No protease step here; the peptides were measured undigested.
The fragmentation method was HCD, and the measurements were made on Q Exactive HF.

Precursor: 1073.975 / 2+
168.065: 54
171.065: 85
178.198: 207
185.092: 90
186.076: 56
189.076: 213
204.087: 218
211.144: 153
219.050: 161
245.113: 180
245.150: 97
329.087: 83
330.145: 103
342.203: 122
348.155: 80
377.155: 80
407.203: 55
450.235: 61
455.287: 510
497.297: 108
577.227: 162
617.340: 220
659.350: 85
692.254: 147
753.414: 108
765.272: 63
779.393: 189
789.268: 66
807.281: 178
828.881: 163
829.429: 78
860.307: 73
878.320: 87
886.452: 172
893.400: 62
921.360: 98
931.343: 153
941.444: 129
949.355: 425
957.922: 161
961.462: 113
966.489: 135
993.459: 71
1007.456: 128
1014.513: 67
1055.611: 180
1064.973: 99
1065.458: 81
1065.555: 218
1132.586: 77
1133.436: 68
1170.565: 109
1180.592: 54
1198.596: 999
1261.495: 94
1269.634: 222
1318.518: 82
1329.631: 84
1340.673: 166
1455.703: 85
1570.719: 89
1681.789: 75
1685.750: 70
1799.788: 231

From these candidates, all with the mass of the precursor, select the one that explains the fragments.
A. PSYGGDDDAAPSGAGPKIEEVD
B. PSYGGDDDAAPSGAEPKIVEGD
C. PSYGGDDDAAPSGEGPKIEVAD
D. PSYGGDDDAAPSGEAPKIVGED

Answer: A

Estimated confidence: secure
Ion assignments:
ion	m/z
b2	185.092
b3-H2O	330.145
b3	348.155
b6	577.227
b7	692.254
b8-H2O	789.268
b8	807.281
b18++	828.881
y7	829.429
b9-H2O	860.307
b9	878.320
y8	886.452
b19++	893.400
a10	921.360
b10-H2O	931.343
b10	949.355
b20++	957.922
b21++	1007.456
y10	1014.513
p-H2O++	1064.973
p-NH3++	1065.458
b12	1133.436
y12-H2O	1180.592
y12	1198.596
b14	1261.495
y13	1269.634
b15	1318.518
y14	1340.673
y15	1455.703
y16	1570.719
y17	1685.750
y19	1799.788